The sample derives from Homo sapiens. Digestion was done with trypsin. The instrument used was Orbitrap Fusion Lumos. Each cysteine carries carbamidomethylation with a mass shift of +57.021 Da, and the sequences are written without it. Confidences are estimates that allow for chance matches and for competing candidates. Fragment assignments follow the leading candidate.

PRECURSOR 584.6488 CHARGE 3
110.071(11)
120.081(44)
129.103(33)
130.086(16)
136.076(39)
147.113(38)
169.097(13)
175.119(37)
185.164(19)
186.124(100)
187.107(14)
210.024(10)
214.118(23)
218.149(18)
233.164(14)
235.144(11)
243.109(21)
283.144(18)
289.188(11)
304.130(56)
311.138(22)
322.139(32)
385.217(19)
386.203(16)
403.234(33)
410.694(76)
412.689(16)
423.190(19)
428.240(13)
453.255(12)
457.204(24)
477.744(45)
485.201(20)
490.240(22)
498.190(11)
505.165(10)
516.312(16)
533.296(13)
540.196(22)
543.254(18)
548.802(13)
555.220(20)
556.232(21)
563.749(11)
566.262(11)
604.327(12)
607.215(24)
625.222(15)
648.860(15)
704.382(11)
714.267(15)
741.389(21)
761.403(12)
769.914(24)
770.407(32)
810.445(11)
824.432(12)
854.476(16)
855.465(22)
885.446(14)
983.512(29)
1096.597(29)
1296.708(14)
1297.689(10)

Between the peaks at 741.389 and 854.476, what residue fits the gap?
Delta = 113.087; match: leucine or isoleucine (L/I) (residue mass 113.084).

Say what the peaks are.
imm. H 110.07 | y1-H2O+ 129.10 | y1-NH3+ 130.09 | y1+ 147.11 | a2+ 186.12 | b2+ 214.12 | b3-NH3+ 311.14 | y5+ 533.30 | b5+ 543.25 | y10++ 548.80 | y6+ 604.33 | y12++ 648.86 | y13-NH3++ 704.38 | y7+ 741.39 | y14-NH3++ 761.40 | y14++ 769.91 | y15-H2O++ 810.45 | y8+ 854.48 | y9+ 983.51 | y10+ 1096.60 | y12+ 1296.71

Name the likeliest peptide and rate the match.
NVNQSLLELHALASDK
Probability: 99%